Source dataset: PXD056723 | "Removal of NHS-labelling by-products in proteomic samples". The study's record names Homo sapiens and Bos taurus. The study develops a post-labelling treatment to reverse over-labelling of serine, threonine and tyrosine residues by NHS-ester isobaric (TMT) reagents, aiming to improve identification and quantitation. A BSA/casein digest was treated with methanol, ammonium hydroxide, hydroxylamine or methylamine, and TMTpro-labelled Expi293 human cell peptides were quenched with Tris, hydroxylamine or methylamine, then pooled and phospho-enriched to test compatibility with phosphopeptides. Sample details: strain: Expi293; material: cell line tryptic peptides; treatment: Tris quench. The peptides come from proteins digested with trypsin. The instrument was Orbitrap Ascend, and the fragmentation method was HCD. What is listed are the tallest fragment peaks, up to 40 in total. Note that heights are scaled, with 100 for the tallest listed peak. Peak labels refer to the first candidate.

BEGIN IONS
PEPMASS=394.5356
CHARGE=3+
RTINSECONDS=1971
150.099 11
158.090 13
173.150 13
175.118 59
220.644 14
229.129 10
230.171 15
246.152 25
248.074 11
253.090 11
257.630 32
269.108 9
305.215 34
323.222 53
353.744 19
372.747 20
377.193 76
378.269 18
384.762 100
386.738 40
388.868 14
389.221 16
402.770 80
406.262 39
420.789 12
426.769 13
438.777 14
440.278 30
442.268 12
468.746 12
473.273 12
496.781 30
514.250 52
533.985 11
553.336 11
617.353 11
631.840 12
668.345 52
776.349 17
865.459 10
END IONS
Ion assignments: 175.118 = y1 | 246.152 = y2 | 377.193 = y3 | 514.250 = y4 | 257.630 = y4^2+ | 776.349 = y6 | 406.262 = b1 | 553.336 = b2 | 668.345 = b3 | 158.090 = y1-17 | 229.129 = y2-17 | 378.269 = a1 | 388.868 = prec-17^3+ | 253.090 = internal-DH | 305.215 = tag ion
Likeliest peptide: (tmtpro)-TFDHMAR
Est. probability: 99%
Elemental formula: C45[13C]7H81N13[15N]2O14S | Calculated mass: 1180.5984 Da | Error: -11.3 ppm | Matched intensity: 44% | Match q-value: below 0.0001 | Observed mass: 1180.585 Da | Order not fixed by the main ion series: none